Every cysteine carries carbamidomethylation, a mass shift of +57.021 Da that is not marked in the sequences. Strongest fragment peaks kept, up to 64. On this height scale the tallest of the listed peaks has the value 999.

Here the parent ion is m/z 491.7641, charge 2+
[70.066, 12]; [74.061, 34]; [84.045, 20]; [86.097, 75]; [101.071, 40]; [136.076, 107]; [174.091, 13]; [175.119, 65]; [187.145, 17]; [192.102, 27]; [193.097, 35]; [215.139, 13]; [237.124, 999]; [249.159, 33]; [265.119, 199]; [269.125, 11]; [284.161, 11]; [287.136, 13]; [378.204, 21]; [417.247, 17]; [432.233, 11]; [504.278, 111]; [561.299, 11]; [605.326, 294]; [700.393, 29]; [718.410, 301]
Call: TYLTSLER [secure, 99%]
Modifications: none | Molecular formula: C43H71N11O15 | Calculated mass: 981.5131 Da | Error: +0.5 ppm | Intensity explained: 91% | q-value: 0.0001 | Neutral mass: 981.514 Da
Ion assignments: 74.061 -> a1 | 84.045 -> immonium E-H2O | 86.097 -> immonium L/I | 136.076 -> immonium Y | 175.119 -> y1 | 187.145 -> internal LT-CO | 215.139 -> internal LT | 237.124 -> a2 | 265.119 -> b2 | 287.136 -> y2-NH3 | 378.204 -> b3 | 417.247 -> y3 | 432.233 -> y7-H2O²⁺ | 504.278 -> y4 | 605.326 -> y5 | 718.410 -> y6

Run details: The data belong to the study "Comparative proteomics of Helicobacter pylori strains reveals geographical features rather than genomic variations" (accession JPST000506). Sample details: organism: Helicobacter pylori. Protease for the digest: trypsin.